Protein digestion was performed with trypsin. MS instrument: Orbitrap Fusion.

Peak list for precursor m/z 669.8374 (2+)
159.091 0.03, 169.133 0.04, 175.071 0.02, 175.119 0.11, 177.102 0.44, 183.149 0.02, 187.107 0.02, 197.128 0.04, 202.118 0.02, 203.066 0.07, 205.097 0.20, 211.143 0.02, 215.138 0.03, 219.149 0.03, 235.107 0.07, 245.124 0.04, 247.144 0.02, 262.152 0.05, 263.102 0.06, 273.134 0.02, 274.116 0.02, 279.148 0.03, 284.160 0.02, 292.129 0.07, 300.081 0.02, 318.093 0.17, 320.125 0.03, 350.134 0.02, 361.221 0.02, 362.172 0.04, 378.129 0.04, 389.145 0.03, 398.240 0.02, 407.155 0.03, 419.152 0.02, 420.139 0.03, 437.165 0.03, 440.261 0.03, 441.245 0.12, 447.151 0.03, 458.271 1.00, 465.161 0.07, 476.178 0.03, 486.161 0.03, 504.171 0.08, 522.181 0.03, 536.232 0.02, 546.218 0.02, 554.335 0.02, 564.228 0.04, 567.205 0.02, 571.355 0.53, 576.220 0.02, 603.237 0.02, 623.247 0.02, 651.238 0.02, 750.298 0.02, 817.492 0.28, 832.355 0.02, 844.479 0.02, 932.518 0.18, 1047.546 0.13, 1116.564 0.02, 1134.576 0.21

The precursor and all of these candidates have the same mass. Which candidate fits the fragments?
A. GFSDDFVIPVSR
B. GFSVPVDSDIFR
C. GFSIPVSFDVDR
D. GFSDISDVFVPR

A

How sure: 0.99
Explained peaks:
169.133,int. PV-CO
175.071,int. SD-CO
175.119,y1
177.102,a2
183.149,int. IP-CO
187.107,int. VS
197.128,int. PV
203.066,int. SD
205.097,b2
211.143,int. IP
219.149,int. FV-CO
235.107,int. FS
245.124,y2-NH3
247.144,int. FV
262.152,y2
263.102,int. DF
274.116,b3-H2O
284.160,int. PVS
292.129,b3
300.081,int. SDD-H2O
318.093,int. SDD
350.134,int. FSD
361.221,y3
362.172,int. DFV
378.129,int. DDF
389.145,b4-H2O
407.155,b4
440.261,y4-H2O
441.245,y4-NH3
458.271,y4
465.161,int. FSDD
504.171,b5-H2O
522.181,b5
554.335,y5-NH3
571.355,y5
651.238,b6-H2O
817.492,y7
932.518,y8
1047.546,y9
1116.564,y10-H2O
1134.576,y10